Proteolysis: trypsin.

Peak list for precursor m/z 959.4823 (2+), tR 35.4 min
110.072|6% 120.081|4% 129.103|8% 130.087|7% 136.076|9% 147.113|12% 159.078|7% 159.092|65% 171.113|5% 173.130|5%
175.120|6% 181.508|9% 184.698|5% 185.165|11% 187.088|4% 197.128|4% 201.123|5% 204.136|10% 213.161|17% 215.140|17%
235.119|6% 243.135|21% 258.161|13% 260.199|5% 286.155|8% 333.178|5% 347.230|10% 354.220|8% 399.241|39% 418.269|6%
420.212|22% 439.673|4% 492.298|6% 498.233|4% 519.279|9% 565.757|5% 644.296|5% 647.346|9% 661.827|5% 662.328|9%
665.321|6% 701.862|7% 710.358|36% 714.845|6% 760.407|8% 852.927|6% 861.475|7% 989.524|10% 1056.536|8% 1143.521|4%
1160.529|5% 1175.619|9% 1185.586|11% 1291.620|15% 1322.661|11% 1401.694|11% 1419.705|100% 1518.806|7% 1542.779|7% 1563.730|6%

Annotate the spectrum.
y1+ +K 147.113; y2+ +G 204.136; y3+ +E 333.178; y4+ +S 420.212; y5+ +V 519.279; y6+ +Q 647.346; y8+ +TL 861.475; y9+ +Q 989.524; y10+ +W 1175.619; b2+ +IE 243.135; y1-H2O+ 129.103; y1-NH3+ 130.087; y12-NH3+ 1401.694; a2+ 215.140; W immonium 159.092

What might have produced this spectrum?
1) IELGSQDWQTLQVSEGK (prob. 99%)

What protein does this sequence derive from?
Cytoplasmic aconitate hydratase (C7LA95), residues 659 to 675; number of other genes with the same peptide: 1.